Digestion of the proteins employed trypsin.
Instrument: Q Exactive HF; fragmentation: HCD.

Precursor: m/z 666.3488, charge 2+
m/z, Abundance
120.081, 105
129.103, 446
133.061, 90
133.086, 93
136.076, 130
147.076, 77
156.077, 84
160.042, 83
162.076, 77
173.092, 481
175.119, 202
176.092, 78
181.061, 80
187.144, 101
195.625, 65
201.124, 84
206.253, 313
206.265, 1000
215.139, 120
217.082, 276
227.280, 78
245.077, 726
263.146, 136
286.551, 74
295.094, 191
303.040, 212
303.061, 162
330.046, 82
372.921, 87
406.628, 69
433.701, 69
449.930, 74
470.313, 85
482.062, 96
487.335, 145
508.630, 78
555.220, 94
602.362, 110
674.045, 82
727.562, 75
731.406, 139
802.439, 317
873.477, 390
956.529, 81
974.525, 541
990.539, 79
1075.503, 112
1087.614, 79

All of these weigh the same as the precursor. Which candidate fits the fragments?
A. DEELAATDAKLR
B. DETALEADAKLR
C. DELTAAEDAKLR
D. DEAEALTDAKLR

Answer: C

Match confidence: very high
Annotated peaks: 245.077 b2; 974.525 y9; 873.477 y8; 802.439 y7; 217.082 a2; 175.119 y1; 487.335 y4; 731.406 y6; 602.362 y5; 470.313 y4-NH3; 1087.614 y10